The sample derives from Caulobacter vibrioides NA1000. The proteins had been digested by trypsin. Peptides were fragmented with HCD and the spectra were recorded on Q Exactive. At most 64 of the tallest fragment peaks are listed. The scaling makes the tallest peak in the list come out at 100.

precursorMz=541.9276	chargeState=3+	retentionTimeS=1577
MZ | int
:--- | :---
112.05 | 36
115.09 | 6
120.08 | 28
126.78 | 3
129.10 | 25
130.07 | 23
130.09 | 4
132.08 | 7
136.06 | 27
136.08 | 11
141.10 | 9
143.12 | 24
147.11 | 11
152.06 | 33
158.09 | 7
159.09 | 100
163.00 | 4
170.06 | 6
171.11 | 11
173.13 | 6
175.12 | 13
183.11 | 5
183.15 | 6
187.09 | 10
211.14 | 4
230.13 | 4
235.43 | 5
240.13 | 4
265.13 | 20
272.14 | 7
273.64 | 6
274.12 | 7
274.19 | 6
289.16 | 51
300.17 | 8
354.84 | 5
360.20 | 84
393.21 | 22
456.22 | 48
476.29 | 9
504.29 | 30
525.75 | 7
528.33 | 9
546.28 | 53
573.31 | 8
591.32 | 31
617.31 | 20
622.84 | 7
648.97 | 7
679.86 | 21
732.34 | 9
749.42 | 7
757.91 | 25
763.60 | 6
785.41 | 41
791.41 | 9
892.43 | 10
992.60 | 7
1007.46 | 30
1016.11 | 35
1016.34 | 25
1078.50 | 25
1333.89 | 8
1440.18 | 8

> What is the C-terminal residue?
R = arginine.

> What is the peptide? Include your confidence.
RFTVSWDDAWAGGR 0.99

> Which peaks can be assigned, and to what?
120.08 = imm(F); 158.09 = y1-NH3; 159.09 = imm(W); 175.12 = y1; 265.13 = y5-NH3²⁺; 272.14 = y3-NH3; 273.64 = y5²⁺; 274.12 = SW internal; 289.16 = y3; 360.20 = y4; 476.29 = a4; 504.29 = b4; 546.28 = y5; 573.31 = b5-H2O; 591.32 = b5; 617.31 = y6; 732.34 = y7; 892.43 = b7; 1007.46 = b8; 1078.50 = b9

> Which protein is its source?
Uncharacterized protein (CCNA_03557, A0A0H3CBW5), residues 196 to 209.

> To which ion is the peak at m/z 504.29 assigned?
The peak at m/z 504.29 belongs to b4, i.e. the first 4 residues (RFTV), charge 1+.